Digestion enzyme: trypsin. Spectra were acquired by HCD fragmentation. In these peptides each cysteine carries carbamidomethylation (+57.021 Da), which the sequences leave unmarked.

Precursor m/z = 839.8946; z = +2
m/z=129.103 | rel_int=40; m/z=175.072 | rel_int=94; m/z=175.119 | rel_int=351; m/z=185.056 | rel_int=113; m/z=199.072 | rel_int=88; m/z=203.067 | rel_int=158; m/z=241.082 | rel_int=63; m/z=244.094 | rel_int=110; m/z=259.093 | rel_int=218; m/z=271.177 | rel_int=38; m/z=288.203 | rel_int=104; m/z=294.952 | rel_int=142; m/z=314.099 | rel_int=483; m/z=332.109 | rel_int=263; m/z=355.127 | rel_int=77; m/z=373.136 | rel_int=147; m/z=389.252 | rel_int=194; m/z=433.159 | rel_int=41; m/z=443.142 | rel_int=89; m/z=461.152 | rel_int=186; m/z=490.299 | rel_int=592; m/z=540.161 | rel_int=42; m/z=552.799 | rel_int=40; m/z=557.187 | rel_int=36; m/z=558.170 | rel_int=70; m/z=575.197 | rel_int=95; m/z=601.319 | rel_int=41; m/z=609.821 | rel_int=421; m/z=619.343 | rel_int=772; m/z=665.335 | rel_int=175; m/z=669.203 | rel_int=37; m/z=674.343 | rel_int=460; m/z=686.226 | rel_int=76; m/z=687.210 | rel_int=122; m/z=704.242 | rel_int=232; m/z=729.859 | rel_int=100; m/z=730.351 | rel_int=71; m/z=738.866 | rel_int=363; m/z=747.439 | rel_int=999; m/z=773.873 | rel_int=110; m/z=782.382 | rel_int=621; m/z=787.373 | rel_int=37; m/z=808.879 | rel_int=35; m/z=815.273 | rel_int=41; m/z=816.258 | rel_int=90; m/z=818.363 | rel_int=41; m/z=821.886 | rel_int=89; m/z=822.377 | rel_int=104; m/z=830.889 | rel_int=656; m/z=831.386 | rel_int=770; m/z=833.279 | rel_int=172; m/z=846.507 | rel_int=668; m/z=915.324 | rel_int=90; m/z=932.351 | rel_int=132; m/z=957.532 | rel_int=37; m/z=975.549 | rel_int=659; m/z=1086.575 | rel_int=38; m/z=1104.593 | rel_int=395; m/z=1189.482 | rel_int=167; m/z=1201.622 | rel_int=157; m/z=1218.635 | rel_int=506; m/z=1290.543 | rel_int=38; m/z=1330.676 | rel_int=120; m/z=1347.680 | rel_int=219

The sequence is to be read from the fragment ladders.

Precursor m/z = 839.8946, charge = 2+, neutral mass = 1677.775 Da.

y series, C-terminal end first, starting from the mass of water plus a proton (19.018):
y1 175.119: +156.101 = R
y2 288.203: +113.084 = L/I
y3 389.252: +101.049 = T
y4 490.299: +101.047 = T
y5 619.343: +129.044 = E
y6 747.439: +128.096 = K
y7 846.507: +99.068 = V
y8 975.549: +129.042 = E
y9 1104.593: +129.044 = E
y10 1218.635: +114.042 = N
y11 1347.680: +129.045 = E
How far from the last y ion to MH+? 331.10 = a stretch of undetermined residues

b series read N-terminus first; origin at a proton (1.007):
b2 203.067: +202.060 = a gap, perhaps A + M, or D + S
b3 332.109: +129.042 = E
b4 461.152: +129.043 = E
b5 575.197: +114.045 = N
b6 704.242: +129.045 = E
b7 833.279: +129.037 = E
b8 932.351: +99.072 = V
b10 1189.482: +257.131 = a gap, perhaps A + W, or E + K, or R + T
b11 1290.543: +101.061 = T
Delta mass, final b ion to full peptide (MH+ minus water): 370.23 = a stretch of undetermined residues

Together the steps give [202.060]EENEEVKETTLR, with each open stretch written as its mass. L stands for leucine or isoleucine, which have the same mass.

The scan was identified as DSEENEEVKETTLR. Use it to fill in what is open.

202.060 = DS (calculated 202.059)
The peptide's calculated mass is 1677.769 Da.

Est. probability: 99%
Marked peaks:
747.439	y6
619.343	y5
831.386	precursor-NH3 2+
846.507	y7
975.549	y8
830.889	precursor-H2O 2+
782.382	y13 2+
490.299	y4
1218.635	y10
314.099	b3-H2O
674.343	y11 2+
609.821	y10 2+
1104.593	y9
738.866	y12 2+
175.119	y1
332.109	b3
704.242	b6
1347.680	y11
259.093	int EE
389.252	y3
461.152	b4
665.335	y11-H2O 2+
833.279	b7
1189.482	b10
203.067	b2
373.136	int EEN
932.351	b8
687.210	b6-NH3
185.056	b2-H2O
244.094	int EN
773.873	y13-NH3 2+
288.203	y2
729.859	y12-H2O 2+
575.197	b5
175.072	a2
915.324	b8-NH3
816.258	b7-NH3
443.142	b4-H2O
355.127	int EEN-H2O
686.226	b6-H2O
730.351	y12-NH3 2+
558.170	b5-NH3
241.082	int EE-H2O
433.159	a4
815.273	b7-H2O
552.799	y9 2+
271.177	y2-NH3
1290.543	b11
1086.575	y9-H2O
957.532	y8-H2O
557.187	b5-H2O